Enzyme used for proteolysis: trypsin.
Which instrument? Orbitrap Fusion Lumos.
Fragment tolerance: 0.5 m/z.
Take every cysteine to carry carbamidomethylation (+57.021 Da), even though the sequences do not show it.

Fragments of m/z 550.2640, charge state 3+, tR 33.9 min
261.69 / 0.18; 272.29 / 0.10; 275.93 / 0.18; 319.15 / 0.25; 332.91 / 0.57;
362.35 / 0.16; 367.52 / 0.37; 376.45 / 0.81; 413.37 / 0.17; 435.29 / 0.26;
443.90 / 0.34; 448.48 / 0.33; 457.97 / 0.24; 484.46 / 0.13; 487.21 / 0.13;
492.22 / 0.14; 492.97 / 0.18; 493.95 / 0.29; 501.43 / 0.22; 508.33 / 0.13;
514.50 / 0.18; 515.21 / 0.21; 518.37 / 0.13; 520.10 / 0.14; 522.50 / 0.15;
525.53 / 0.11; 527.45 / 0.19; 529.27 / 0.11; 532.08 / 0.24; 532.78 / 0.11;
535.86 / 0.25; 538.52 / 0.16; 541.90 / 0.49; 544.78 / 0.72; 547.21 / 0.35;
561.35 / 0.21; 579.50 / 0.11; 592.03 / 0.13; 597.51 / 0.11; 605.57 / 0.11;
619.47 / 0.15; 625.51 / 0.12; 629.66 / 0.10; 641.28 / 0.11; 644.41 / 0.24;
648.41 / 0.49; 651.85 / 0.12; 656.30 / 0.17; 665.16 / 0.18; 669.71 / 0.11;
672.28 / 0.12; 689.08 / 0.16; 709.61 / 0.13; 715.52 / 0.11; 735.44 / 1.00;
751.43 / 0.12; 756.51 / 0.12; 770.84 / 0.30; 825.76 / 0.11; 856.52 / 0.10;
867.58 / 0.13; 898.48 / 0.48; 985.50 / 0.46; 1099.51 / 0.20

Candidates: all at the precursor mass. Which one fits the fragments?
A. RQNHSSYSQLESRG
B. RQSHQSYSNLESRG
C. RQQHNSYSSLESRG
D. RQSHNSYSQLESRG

C, namely RQQHNSYSSLESRG. Totals of matched b and y ions: 8 for A, 7 for B, 18 for C and 6 for D.

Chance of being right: 0.99
Annotation:
275.93 → b4^2
319.15 → y3
332.91 → b5^2
376.45 → b6^2
413.37 → b3
457.97 → b7^2
501.43 → b8^2
544.78 → b9^2
561.35 → y5
648.41 → y6
709.61 → b12^2
735.44 → y7
751.43 → b6
898.48 → y8
985.50 → y9
1099.51 → y10